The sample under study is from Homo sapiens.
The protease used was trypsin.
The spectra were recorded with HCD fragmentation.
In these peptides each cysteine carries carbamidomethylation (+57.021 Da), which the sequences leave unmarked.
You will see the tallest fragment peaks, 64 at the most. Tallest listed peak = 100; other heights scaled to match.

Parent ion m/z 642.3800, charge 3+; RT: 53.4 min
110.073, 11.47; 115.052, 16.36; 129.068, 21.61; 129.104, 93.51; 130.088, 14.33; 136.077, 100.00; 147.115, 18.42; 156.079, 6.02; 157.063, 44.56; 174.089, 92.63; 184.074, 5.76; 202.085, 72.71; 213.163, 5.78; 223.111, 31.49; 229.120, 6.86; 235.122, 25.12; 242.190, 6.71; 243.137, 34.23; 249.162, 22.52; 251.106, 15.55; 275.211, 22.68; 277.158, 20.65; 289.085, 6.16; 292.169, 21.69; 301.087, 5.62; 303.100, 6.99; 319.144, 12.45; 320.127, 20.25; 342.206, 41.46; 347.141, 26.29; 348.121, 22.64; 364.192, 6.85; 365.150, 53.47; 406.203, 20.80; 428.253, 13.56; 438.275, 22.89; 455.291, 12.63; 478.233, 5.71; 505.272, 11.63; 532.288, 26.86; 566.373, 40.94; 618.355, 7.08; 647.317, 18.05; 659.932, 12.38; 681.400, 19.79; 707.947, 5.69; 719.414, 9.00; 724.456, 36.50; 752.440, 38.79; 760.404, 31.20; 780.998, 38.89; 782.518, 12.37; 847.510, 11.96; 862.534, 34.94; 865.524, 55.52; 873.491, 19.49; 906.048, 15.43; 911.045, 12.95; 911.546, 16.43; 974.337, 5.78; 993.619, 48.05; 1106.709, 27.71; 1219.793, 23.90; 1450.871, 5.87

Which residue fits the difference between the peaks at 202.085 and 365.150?
Delta = 163.065; match: tyrosine (Y) (residue mass 163.063).

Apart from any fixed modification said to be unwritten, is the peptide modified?
None to report.

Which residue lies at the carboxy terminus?
K (lysine).

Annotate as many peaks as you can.
136.077  immonium Y
129.104  y1-H2O
174.089  a2
202.085  b2
865.524  y7
365.150  b3
993.619  y8
342.206  int(LEV)
566.373  y4
780.998  y13++
752.440  y6
724.456  y12++
862.534  y14++
243.137  int(LE)
223.111  int(SY-CO)
1106.709  y9
347.141  b3-H2O
1219.793  y10
438.275  y3
275.211  y2
348.121  b3-NH3
249.162  int(YL-CO)
292.169  int(KY)
406.203  int(YLE)
277.158  int(YL)
681.400  y5
147.115  y1
251.106  int(SY)
906.048  y15++
130.088  y1-NH3
428.253  int(KLAD)
455.291  int(LEVL)
659.932  y11++
847.510  y7-H2O
505.272  int(YLEV)
229.120  int(EV)
364.192  int(SYL)
242.190  int(LK)
213.163  int(VL)
184.074  b2-H2O
478.233  b4

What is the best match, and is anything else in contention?
NSYLEVLLKLADKYKK, very high